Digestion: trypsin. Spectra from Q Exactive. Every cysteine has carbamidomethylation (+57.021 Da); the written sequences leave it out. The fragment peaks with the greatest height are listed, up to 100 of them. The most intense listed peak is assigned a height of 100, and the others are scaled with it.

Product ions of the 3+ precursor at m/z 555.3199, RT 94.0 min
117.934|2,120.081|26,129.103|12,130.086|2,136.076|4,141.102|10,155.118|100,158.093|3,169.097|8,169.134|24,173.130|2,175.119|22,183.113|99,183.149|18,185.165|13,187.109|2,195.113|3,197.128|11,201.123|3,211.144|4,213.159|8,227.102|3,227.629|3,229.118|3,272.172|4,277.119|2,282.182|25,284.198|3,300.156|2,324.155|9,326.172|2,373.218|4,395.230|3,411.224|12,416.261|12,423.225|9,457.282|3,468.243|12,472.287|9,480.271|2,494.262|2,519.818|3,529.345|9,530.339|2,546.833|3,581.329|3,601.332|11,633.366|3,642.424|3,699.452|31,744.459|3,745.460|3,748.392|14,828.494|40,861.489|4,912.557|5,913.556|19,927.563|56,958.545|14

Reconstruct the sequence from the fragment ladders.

The precursor ion at m/z 555.3199 carries charge 3+, so its neutral mass is 1662.938 Da.

y ladder, starting at 19.018 for water plus a proton, read from the C-terminus:
y1 175.119: +156.101 = R
y2 272.172: +97.053 = P
y3 373.218: +101.046 = T
y4 472.287: +99.069 = V
y5 601.332: +129.045 = E
y6 748.392: +147.060 = F
y7 861.489: +113.097 = L/I
y8 958.545: +97.056 = P
What is left from the last y ion to MH+: 705.40 = residues not identified by this step

With a proton (1.007) as the starting point, the b ladder from the N-terminus reads:
b2 213.159: +212.152 = maybe L/I + V; order not shown
b3 284.198: +71.039 = A

Joining the ladders at b 284.198 and y 958.545: 422.21 = residues not identified by this step

Sequence with mass gaps: {212.152}A{422.21}PLFEVTPR. L stands for leucine or isoleucine, which have the same mass.

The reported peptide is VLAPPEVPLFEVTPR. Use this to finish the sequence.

Gap 212.152 -> VL (212.152)
Gap 422.21 -> PPEV (422.217)
Total: 1662.934 Da calculated, 1662.938 Da from the precursor.

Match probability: 0.99
Interpreted peaks:
* 120.081 = Imm-F
* 158.093 = y1-NH3
* 175.119 = y1
* 185.165 = a2
* 213.159 = b2
* 272.172 = y2
* 284.198 = b3
* 373.218 = y3
* 472.287 = y4
* 601.332 = y5
* 748.392 = y6
* 861.489 = y7
* 958.545 = y8